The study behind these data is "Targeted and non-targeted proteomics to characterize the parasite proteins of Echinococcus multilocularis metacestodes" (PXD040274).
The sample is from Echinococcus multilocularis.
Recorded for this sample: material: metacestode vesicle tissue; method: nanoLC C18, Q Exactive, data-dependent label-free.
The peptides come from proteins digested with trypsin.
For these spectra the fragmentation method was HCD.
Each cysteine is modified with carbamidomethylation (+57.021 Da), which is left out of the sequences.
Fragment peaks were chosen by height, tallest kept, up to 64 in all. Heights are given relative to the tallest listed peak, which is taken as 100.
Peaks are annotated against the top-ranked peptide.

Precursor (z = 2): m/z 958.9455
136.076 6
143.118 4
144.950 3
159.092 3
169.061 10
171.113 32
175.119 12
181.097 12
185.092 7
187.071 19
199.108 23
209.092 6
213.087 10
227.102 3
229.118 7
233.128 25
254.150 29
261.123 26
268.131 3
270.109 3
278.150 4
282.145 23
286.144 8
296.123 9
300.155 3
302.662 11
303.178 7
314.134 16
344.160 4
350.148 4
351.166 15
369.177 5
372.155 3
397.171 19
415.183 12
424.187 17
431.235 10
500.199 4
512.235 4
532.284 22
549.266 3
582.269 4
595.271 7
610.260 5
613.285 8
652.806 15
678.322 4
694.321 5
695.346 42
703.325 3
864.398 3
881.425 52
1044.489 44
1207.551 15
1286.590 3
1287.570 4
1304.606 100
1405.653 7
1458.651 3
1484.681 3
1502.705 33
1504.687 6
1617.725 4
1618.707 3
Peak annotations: y9 1304.61, y6 881.43, y7 1044.49, y5 695.35, y11 1502.71, int(GI) 171.11, int(PY) 261.12, int(PY-CO) 233.13, int(PT) 199.11, b3-H2O 282.15, y4 532.28, b4-H2O 397.17, b2 187.07, int(PYY) 424.19, int(DPT) 314.13, y8 1207.55, y9²⁺ 652.81, int(PT-H2O) 181.10, y1 175.12, b4 415.18, y3 431.24, b2-H2O 169.06, int(DP) 213.09, int(DPT-H2O) 296.12, b6 613.29, b6-H2O 595.27, int(ID) 229.12, y10 1405.65, y2 303.18, int(DP-CO) 185.09, immonium Y 136.08, y10-H2O²⁺ 694.32, y9-NH3 1287.57, int(GI-CO) 143.12, y5-NH3 678.32, y12 1617.73, int(YW) 350.15, b5 512.24, b3 300.16, y6-NH3 864.40, y9-H2O 1286.59, immonium W 159.09, y10²⁺ 703.33
Possible peptides:
1) EGIDPTPYYWYTQQR: 0.99
Modified residues: none | Formula: C89H121N21O27 | Calculated monoisotopic mass: 1915.8741 Da | Share of listed intensity explained: 84% | Neutral mass: 1915.876 Da | Residues the ladder does not order: E1-G2